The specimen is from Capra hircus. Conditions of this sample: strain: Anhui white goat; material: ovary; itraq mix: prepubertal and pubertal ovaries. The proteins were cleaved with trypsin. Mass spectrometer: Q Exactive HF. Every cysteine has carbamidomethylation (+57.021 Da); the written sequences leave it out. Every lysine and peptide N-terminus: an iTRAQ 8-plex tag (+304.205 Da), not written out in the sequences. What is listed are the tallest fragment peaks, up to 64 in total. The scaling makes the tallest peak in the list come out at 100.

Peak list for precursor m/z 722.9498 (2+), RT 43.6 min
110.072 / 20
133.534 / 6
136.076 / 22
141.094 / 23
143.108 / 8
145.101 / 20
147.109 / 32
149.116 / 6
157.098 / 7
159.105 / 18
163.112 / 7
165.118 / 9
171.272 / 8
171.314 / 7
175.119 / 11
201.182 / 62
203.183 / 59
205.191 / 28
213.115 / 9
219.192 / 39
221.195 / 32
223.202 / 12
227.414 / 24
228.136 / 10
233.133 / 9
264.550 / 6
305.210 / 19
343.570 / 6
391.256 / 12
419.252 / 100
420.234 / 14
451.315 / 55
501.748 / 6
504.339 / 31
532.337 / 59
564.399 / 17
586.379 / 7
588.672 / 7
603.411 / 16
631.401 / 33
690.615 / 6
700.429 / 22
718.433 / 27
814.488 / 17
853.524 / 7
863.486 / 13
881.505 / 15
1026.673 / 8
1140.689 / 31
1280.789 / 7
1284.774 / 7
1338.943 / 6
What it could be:
1. NLVSYLK, probability 99%
Modified residues: only the fixed ones
Bond coverage: 6 of 6
Order not fixed by the main ion series: none
Ions assigned:
* 419.252 = b_1
* 532.337 = b_2
* 451.315 = y_1
* 631.401 = b_3
* 504.339 = a_2
* 718.433 = b_4
* 700.429 = b_4-H2O
* 136.076 = immonium Y
* 305.210 = cleaved tag
* 564.399 = y_2
* 814.488 = y_4
* 603.411 = a_3
* 881.505 = b_5
* 863.486 = b_5-H2O
* 391.256 = a_1